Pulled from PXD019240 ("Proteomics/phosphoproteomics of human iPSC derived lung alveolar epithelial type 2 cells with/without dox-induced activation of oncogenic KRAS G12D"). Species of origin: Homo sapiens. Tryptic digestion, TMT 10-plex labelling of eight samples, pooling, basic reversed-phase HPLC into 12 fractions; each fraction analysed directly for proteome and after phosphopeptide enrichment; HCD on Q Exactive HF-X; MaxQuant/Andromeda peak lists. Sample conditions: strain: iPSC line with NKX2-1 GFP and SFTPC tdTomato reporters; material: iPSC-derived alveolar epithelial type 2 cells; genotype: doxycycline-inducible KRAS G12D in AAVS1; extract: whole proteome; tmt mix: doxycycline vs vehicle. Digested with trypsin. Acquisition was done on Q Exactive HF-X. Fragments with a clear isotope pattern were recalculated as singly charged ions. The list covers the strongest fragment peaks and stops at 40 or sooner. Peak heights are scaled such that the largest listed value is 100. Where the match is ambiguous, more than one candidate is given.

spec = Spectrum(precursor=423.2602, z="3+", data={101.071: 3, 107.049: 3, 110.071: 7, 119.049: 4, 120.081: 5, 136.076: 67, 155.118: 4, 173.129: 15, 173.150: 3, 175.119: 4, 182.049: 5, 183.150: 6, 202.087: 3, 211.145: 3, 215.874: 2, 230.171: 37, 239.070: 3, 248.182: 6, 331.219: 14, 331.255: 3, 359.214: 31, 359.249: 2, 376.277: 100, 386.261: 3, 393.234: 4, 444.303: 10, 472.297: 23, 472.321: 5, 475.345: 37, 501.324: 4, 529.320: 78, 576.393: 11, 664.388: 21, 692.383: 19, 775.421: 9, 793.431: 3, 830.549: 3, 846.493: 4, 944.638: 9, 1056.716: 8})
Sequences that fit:
1) [TMT6plex]-ELGYTVK[TMT6plex] (confidence 99%)
Modified residues: a TMT 6/10/11-plex tag on the N-terminus and a TMT 6/10/11-plex tag on K7
Formula: C53[13C]8H100N10[15N]2O16
Calculated mass: 1266.7589 Da
Precursor error: -0.1 ppm
Species: Homo sapiens
Assignments: 136.08 [immonium Y], 230.17 [intact tag], 331.22 [a1], 359.21 [b1], 359.25 [y1-NH3], 376.28 [y1], 444.30 [a2], 472.30 [b2], 475.35 [y2], 501.32 [a3], 529.32 [b3], 576.39 [y3], 664.39 [a4], 692.38 [b4], 775.42 [b5-H2O], 793.43 [b5]